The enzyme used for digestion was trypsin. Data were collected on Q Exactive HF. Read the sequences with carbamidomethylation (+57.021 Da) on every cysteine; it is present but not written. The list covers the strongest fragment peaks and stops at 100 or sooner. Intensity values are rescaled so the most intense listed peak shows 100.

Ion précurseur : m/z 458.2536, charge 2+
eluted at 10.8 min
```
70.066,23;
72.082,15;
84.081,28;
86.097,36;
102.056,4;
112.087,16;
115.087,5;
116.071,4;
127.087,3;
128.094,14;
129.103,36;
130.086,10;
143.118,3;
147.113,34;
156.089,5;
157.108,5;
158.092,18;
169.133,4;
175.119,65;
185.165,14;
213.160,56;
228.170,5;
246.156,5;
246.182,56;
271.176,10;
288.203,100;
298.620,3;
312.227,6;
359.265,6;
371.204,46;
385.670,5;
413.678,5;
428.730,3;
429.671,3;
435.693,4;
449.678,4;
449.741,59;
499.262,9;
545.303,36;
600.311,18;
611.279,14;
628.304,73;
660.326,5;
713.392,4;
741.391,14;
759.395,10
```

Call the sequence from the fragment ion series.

The precursor m/z of 458.2536 at charge 2+ translates to a neutral mass of 914.493 Da.

Reading from the C-terminal end, the y series starts at water plus a proton (19.018):
y1 175.119: +156.101 = R
y2 288.203: +113.084 = L/I
y4 545.303: +257.100 = a gap (could be A + W, or C(+57.02) + P, or E + Q, in either order)
y5 660.326: +115.023 = D
y6 759.395: +99.069 = V
From the final y ion to the whole peptide (MH+): 156.10 = R

The b ladder begins at 1.007 (a proton) and is read from the N-terminus:
b? 371.204: +370.197 = an unassigned stretch
b? 499.262: +128.058 = Q
b? 628.304: +129.042 = E
b? 741.391: +113.087 = L/I
The whole peptide (MH+ - H2O) lies 156.10 above the last b ion, matching R

Peptide: RVDQELR | calculated mass: 914.493 Da. The mass differences alone cannot distinguish L from I.

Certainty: near certain
Marked peaks: y2 at 288.20, b5 at 628.30, y1 at 175.12, prec-NH3²⁺ at 449.74, b3 at 371.20, y4 at 545.30, imm. L/I at 86.10, y1-NH3 at 158.09, a5 at 600.31, imm. R-NH3 at 112.09, imm. V at 72.08, b5-NH3 at 611.28, b6 at 741.39, y6 at 759.40, y2-NH3 at 271.18, b4 at 499.26, y5 at 660.33, y1-H2O at 157.11, imm. E at 102.06, a6 at 713.39